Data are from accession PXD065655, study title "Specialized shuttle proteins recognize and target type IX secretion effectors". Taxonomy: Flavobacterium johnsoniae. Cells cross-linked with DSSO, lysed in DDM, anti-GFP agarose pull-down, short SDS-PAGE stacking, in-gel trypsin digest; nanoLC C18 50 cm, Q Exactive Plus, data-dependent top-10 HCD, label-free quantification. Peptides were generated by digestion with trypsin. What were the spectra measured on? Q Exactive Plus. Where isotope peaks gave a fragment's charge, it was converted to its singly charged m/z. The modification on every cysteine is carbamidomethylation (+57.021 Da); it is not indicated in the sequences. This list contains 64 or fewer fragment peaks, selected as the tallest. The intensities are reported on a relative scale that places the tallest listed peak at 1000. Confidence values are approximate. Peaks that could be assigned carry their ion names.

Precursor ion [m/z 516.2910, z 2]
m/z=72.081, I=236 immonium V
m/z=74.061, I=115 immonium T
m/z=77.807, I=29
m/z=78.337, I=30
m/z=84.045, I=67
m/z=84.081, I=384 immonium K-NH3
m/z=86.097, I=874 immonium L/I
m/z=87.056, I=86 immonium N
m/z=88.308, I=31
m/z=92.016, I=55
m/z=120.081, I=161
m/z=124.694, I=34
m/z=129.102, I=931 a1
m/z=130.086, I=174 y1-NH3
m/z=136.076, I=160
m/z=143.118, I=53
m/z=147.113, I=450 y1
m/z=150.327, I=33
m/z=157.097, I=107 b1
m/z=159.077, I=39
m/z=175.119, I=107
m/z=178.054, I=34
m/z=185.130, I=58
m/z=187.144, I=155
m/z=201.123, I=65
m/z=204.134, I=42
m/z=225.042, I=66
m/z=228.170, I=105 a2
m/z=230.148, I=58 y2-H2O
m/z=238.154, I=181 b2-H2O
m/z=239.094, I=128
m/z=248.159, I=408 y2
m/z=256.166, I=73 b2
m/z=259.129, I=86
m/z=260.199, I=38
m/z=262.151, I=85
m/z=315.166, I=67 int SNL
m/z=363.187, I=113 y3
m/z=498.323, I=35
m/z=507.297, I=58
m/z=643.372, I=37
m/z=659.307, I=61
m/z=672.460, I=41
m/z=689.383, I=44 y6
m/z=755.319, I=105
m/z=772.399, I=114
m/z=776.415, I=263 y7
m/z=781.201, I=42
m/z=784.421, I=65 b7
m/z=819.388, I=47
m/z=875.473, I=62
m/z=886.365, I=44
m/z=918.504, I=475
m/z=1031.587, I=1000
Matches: {"[Formyl]-KVSNLVDTK": "90%"}
Calculated mass: 1030.5659 Da
Explained intensity: 56%
Species: Flavobacterium johnsoniae
Neutral mass: 1030.567 Da